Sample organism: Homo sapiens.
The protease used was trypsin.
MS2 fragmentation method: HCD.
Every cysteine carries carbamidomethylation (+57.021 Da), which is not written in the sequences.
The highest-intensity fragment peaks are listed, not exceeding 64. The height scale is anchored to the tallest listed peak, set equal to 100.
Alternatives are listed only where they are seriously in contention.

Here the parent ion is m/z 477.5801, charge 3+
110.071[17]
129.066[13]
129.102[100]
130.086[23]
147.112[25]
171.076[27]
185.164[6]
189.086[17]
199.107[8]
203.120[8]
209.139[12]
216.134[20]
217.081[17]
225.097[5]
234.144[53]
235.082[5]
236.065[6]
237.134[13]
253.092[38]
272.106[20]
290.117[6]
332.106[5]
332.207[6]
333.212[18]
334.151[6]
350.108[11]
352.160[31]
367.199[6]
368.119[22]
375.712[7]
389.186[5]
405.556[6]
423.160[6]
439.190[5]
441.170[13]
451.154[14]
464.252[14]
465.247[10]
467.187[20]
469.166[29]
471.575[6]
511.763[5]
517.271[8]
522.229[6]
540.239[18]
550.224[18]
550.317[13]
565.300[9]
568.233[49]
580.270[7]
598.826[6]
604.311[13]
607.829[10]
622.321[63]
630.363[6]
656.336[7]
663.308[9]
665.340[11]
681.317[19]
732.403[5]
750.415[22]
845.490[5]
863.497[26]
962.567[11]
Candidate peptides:
* TDDHVIKGTMVSK | firm
Molecular formula: C60H103N17O21S | Calculated mass: 1429.7235 Da | Source protein: All-trans-retinol dehydrogenase [NAD(+)] ADH7 (ADH7, P40394) | Taxon: Homo sapiens
Assigned peaks: y1+ at 147.112; y2+ at 234.144; y3+ at 333.212; y4+ at 464.252; y5+ at 565.300; y6+ at 622.321; y7+ at 750.415; y7++ at 375.712; y8+ at 863.497; y9+ at 962.567; y10++ at 550.317; y11++ at 607.829; y11+++ at 405.556; y12++ at 665.340; b2+ at 217.081; b3+ at 332.106; b4+ at 469.166; b5+ at 568.233; b6+ at 681.317; y1-H2O+ at 129.102; y1-NH3+ at 130.086; y2-H2O+ at 216.134; y6-H2O+ at 604.311; y7-H2O+ at 732.403; y7-NH3++ at 367.199; y8-H2O+ at 845.490; y11-H2O++ at 598.826; y12-H2O++ at 656.336; b4-H2O+ at 451.154; b5-H2O+ at 550.224; b6-H2O+ at 663.308; a2+ at 189.086; a4+ at 441.170; a5+ at 540.239; precursor-H2O+++ at 471.575; int HV-CO at 209.139; int DH-CO at 225.097; int HV at 237.134; int DH at 253.092; int GTM-H2O at 272.106; int GTM at 290.117; int DHV at 352.160; int DDH at 368.119; int GTMV at 389.186; int DHVI at 465.247; int DDHV at 467.187; Imm-H at 110.071